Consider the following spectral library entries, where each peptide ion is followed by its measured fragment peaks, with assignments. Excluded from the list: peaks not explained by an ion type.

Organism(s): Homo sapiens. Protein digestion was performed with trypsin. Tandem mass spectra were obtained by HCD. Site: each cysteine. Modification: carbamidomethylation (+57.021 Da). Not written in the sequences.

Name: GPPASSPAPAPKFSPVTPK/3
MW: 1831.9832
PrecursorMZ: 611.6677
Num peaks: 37
127.087 100 a2
129.102 66 y1-H2O
130.086 10 y1-NH3
141.102 12 internal PA-CO
147.112 18 y1
155.081 54 b2
159.076 5 internal AS
169.097 24 internal PA
171.113 15 internal TP-CO
181.096 10 internal TP-H2O
199.107 8 internal TP
226.154 20 y2-H2O
238.118 5 internal PAS-H2O
240.134 7 internal APA
244.165 51 y2
252.134 10 b3
256.127 10 internal PAS
266.149 5 internal PPA
323.171 3 b4
337.185 6 internal PAPA
343.161 11 internal PASS
345.213 10 y3
500.794 7 y9++
511.251 5 internal PASSPA
541.332 8 y5
584.840 12 y11++
656.380 3 internal PKFSPV
668.884 7 y13++
669.386 10 y13++ iso1
712.399 3 y14++
757.426 8 y7-H2O
775.437 4 y7
831.454 3 y17-NH3++
839.957 14 y17++
1000.581 14 y9
1168.664 18 y11
1336.751 13 y13
Est. probability: 0.99

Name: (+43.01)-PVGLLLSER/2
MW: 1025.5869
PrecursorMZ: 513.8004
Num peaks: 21
141.066 66 b1
158.093 6 y1-NH3
171.113 5 internal GL
175.119 29 y1
189.088 4 internal SE-CO
201.123 4 internal LS
212.140 19 a2
217.082 8 internal SE
240.135 36 b2
284.196 6 internal GLL
297.156 71 b3
304.161 5 y2
374.168 6 y3-NH3
391.194 22 y3
410.241 19 b4
487.251 4 y4-NH3
504.278 33 y4
617.362 48 y5
730.447 22 y6
787.468 100 y7
886.536 22 y8
Est. probability: 0.99

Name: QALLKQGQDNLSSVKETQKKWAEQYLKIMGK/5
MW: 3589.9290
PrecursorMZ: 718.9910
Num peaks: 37
295.175 15 b3-H2O
296.159 14 b3-NH3
313.185 14 b3
335.174 39 y3
408.261 18 b4-H2O
409.246 11 b4-NH3
448.259 21 y4
576.353 27 y5
596.824 13 b11-NH3++
683.862 19 y11++
689.444 22 y6
703.719 12 y17+++
704.054 22 y17+++ iso1
715.390 59 p-H2O^5
715.589 86 p-NH3^5
715.789 100 p-NH3^5 iso1
715.988 62 p-NH3^5 iso2
716.189 35 p-NH3^5 iso3
747.908 14 y12++
765.763 14 y19+++
794.767 37 y20+++
795.100 63 y20+++ iso1
832.466 12 y21+++
852.503 23 y7
870.471 11 b16++
908.821 17 y23+++
926.496 11 y15++
965.502 21 b9-NH3
970.503 11 y25+++
980.562 15 y8
982.535 15 b9
991.024 16 y16++
991.532 23 y16++ iso1
1079.553 19 b10-NH3
1109.600 17 y9
1180.643 16 y10
1366.717 17 y11
Est. probability: 0.99

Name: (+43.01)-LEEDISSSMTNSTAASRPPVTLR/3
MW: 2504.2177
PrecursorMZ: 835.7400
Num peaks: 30
129.103 24 a1
157.097 23 b1
175.119 17 y1
186.124 9 y3-H2O++
201.124 12 internal IS
215.140 9 internal TL
216.098 6 internal TN
229.118 5 internal DI
241.082 7 internal EE-H2O
259.092 8 internal EE
286.140 23 b2
356.109 15 internal EED-H2O
374.119 24 internal EED
415.182 7 b3
487.204 22 internal EEDI
530.210 27 b4
643.294 6 b5
682.429 12 y6
685.384 5 y13++
735.906 14 y14++
801.427 15 y15++
844.942 26 y16++
888.459 39 y17++
922.972 7 y18-H2O++
923.468 11 y18-NH3++
931.975 100 y18++
988.519 24 y19++
1046.031 21 y20++
1110.552 12 y21++
1175.078 7 y22++
Est. probability: 0.90